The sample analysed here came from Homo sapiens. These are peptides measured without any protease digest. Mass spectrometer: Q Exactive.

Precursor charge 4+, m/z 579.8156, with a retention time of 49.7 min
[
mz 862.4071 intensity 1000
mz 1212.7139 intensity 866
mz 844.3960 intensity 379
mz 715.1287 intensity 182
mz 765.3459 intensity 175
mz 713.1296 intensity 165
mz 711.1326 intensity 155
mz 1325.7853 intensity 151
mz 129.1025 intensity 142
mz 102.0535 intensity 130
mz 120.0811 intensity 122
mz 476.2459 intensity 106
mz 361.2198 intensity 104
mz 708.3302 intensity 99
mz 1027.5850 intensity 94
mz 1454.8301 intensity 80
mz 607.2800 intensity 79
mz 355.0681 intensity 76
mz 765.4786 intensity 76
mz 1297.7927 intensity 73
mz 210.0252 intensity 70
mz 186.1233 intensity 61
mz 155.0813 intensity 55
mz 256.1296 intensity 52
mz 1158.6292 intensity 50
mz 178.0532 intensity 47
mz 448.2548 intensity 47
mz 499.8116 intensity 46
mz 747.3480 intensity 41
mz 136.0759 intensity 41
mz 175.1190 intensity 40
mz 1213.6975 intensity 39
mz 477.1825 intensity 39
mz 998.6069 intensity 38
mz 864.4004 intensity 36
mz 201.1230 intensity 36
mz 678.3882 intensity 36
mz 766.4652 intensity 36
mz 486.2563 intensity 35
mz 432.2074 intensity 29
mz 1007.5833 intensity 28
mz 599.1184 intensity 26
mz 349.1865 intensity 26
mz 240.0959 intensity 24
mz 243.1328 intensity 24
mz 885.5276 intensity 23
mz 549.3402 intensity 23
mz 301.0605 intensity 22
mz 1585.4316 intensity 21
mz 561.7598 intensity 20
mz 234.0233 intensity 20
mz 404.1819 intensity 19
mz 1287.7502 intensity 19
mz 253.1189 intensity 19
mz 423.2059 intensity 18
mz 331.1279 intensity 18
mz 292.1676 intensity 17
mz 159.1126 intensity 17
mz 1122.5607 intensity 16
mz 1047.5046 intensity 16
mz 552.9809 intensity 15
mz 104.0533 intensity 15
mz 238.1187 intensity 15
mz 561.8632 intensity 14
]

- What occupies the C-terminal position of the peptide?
  Arginine, written R.

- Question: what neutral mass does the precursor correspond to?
  2315.233 Da, from (m/z − 1.00728) × 4.

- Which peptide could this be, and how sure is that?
  GKYVPRAILVDLEPGTMDSVR [99%]

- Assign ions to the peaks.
  E immonium (102.05), M immonium (104.05), Y immonium (136.08), internal-PG (155.08), y1 (175.12), b2 (186.12), internal-PGT-H2O (238.12), internal-LE (243.13), internal-PGT (256.13), internal-KY (292.17), b3 (349.19), y3 (361.22), b4 (448.25), y4 (476.25), b9^2 (499.81), b10^2 (549.34), y5 (607.28), y6 (708.33), y7-H2O (747.35), y7 (765.35), y8-H2O (844.40), y8 (862.41), b8 (885.53), b9 (998.61), b11 (1212.71), a12 (1297.79), b12 (1325.79), b13 (1454.83)

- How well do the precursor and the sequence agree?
  By calculation the m/z is 579.8150, which means an error of +1.1 ppm.